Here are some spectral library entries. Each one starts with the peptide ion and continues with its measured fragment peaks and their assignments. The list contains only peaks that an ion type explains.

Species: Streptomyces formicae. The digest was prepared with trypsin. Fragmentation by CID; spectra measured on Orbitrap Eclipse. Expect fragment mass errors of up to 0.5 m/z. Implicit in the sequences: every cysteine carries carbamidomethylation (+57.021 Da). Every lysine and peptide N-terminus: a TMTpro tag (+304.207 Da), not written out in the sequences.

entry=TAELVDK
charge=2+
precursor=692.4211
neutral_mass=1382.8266
Peak m/z	relative abundance	assignment
406.27	139	b1
451.30	968	y1
452.27	42	y1 isotope
477.28	107	b2
566.30	386	y2
567.34	38	y2 isotope
606.36	351	b3
607.31	40	b3 isotope
648.42	209	y3-17
665.43	328	y3
683.53	746	precursor-18^2+
719.49	314	b4
720.30	54	b4 isotope
818.52	382	b5
907.48	213	y5
933.47	999	b6
934.48	146	b6 isotope
978.59	302	y6
Match confidence: 99%

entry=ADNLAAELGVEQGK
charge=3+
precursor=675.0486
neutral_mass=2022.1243
Peak m/z	relative abundance	assignment
451.31	261	y1
452.32	55	y1 isotope
461.26	31	y6^2+
495.24	280	b7^2+
508.35	846	y2
509.31	130	y2 isotope
517.77	33	y7^2+
551.77	189	b8^2+
580.32	999	b9^2+
618.02	21	y9^2+
619.36	40	y3-17
629.86	975	b10^2+
636.40	419	y3
637.39	60	y3 isotope
694.34	202	b11^2+
718.37	23	b4
747.41	42	y4-18
765.44	364	y4
766.41	85	y4 isotope
786.90	345	b13^2+
789.44	82	b5
790.44	15	b5 isotope
860.47	115	b6
861.47	33	b6 isotope
864.49	43	y5
921.52	112	y6
922.58	26	y6 isotope
989.46	145	b7
990.47	39	b7 isotope
1102.57	144	b8
1103.57	55	b8 isotope
1159.68	65	b9
1160.60	31	b9 isotope
1258.69	57	b10
1259.61	15	b10 isotope
1387.69	15	b11
Match confidence: 99%